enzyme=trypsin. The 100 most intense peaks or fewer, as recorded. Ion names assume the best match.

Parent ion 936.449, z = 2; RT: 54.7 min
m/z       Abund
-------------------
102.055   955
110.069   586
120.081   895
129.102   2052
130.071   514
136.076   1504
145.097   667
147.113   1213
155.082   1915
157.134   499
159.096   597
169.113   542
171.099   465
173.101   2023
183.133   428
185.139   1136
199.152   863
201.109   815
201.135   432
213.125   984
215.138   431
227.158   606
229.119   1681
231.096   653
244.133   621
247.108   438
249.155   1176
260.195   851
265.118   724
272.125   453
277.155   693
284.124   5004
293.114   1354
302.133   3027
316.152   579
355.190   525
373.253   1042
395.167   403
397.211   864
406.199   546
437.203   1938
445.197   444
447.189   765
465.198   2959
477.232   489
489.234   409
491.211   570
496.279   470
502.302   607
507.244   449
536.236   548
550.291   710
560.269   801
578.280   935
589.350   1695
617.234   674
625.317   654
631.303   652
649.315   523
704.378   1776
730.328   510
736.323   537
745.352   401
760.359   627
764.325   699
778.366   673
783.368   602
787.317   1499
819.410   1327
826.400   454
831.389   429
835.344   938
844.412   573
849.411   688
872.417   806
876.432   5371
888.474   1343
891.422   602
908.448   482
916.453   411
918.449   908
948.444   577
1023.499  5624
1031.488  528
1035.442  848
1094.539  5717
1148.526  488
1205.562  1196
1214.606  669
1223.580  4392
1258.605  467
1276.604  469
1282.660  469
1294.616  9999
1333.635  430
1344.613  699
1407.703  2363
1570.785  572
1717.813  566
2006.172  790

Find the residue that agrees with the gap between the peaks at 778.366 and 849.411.
That is a gap of 71.045, so it matches alanine (A) (residue mass 71.037).

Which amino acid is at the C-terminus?
It is lysine (K).

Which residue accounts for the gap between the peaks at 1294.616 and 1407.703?
The gap comes to 113.087. The residue that fits is leucine or isoleucine (L/I), residue mass 113.084.

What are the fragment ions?
immonium E (102.055) | immonium F (120.081) | y1-H2O (129.102) | immonium Y (136.076) | a2 (145.097) | y1 (147.113) | b2-H2O (155.082) | int(TE) (231.096) | y2 (260.195) | int(EY-CO) (265.118) | int(AEA) (272.125) | int(YI) (277.155) | b3-H2O (284.124) | int(EY) (293.114) | b3 (302.133) | int(EYI) (406.199) | a4 (437.203) | b4-H2O (447.189) | b4 (465.198) | int(EYIA) (477.232) | int(TEYI) (507.244) | a5 (550.291) | b5-H2O (560.269) | b5 (578.280) | y5 (589.350) | b6-H2O (631.303) | b6 (649.315) | y6 (704.378) | b7-H2O (760.359) | b7 (778.366) | y7 (819.410) | b8-H2O (831.389) | b8 (849.411) | y8 (876.432) | y9 (1023.499) | y10 (1094.539) | y11-H2O (1205.562) | y11 (1223.580) | y12-H2O (1276.604) | y12 (1294.616) | y13 (1407.703) | y14 (1570.785)

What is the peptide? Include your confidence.
ATEYIAEAFGDDSELLK (99%)

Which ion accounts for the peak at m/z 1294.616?
That's y12 at m/z 1294.616, in other words the last 12 residues (AEAFGDDSELLK), charge 1+.

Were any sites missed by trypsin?
Missed sites: 0.